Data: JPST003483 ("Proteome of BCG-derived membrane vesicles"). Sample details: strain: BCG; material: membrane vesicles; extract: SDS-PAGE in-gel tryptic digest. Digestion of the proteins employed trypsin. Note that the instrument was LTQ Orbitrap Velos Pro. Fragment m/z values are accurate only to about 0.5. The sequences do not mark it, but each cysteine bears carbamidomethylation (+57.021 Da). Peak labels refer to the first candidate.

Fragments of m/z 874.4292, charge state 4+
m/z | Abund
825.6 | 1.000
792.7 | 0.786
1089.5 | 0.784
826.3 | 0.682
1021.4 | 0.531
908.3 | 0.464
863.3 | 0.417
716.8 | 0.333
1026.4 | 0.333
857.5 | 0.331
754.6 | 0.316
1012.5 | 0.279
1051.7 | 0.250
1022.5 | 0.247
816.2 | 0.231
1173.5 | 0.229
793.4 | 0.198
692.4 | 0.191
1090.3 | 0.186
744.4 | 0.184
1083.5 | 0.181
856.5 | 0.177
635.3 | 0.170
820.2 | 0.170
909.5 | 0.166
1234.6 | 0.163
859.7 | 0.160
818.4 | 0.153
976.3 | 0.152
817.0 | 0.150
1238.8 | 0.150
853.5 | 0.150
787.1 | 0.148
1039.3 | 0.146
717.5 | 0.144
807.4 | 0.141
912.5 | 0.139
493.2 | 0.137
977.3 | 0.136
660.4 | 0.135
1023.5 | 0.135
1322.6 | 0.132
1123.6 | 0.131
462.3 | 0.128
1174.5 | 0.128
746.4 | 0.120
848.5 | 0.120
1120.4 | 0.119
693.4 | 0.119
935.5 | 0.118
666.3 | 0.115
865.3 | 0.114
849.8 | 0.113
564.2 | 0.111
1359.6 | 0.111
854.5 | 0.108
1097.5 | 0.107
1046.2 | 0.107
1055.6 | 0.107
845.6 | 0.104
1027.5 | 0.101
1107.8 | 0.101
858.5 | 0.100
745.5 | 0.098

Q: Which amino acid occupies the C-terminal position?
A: Arginine, written R.

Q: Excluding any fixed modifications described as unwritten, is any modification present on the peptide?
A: No modifications to list.

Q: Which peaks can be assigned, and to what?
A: y4+ (462.3); y6+ (692.4); b20+++ (716.8); b21+++ (754.6); b22+++ (792.7); y7+ (807.4); b23+++ (825.6); b24+++ (863.3); y8+ (908.3); y8+ isotope (909.5); y19++ (1012.5); y9+ (1021.4); y9+ isotope (1022.5); b9-NH3+ (1026.4); b9-NH3+ isotope (1027.5); b19++ (1039.3); y29+++ (1051.7); y30+++ (1089.5); y10+ (1120.4); y11+ (1234.6)

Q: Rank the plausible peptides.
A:
- TKLDDIELDDNAKPANSHVALNVITDDDGTER (99%)

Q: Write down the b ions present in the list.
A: b19, b20, b21, b22, b23 and b24.

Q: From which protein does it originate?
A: Dye-decolorizing peroxidase (dyp, I6Y4U9), residues 205 to 236.

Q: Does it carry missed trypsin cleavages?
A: 1 (after K2).

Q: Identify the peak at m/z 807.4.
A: Peak m/z 807.4 -> y7+: the last 7 residues (DDDGTER), charge 1+.